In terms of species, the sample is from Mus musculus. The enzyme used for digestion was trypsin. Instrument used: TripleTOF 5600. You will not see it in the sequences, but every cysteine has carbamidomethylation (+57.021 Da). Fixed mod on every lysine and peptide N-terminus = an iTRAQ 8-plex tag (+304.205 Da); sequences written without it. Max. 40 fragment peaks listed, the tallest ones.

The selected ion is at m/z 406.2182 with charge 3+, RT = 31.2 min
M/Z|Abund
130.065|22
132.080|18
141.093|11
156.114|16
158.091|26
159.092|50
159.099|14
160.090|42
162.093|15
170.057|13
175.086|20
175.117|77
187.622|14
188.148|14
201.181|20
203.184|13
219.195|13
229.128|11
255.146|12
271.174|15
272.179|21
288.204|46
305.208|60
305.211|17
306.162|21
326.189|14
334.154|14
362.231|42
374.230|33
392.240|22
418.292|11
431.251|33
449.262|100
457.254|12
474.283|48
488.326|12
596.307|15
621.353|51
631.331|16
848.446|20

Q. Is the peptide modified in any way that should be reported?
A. Yes. Modification(s): oxidation on M3.

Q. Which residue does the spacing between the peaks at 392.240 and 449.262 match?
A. Subtraction gives 57.022, which matches the residue mass of glycine (G) (57.021).

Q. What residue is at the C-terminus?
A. R (arginine).

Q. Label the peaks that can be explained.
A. {"175.117": "y(1) +R", "288.204": "y(2) +L", "474.283": "y(3) +W", "621.353": "y(4) +F", "392.240": "b(1) +S", "449.262": "b(2) +G", "596.307": "b(3) +M(+15.99)", "158.091": "y(1)-NH3", "271.174": "y(2)-NH3", "457.254": "y(3)-NH3", "229.128": "y(3)-NH3²⁺", "431.251": "b(2)-H2O", "306.162": "int. FW-CO", "334.154": "int. FW", "159.092": "imm. W", "305.211": "tag ion"}

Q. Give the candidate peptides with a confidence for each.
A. SGM(+15.99)FWLR
Estimated confidence: high

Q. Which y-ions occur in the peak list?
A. y1, y2, y3 and y4.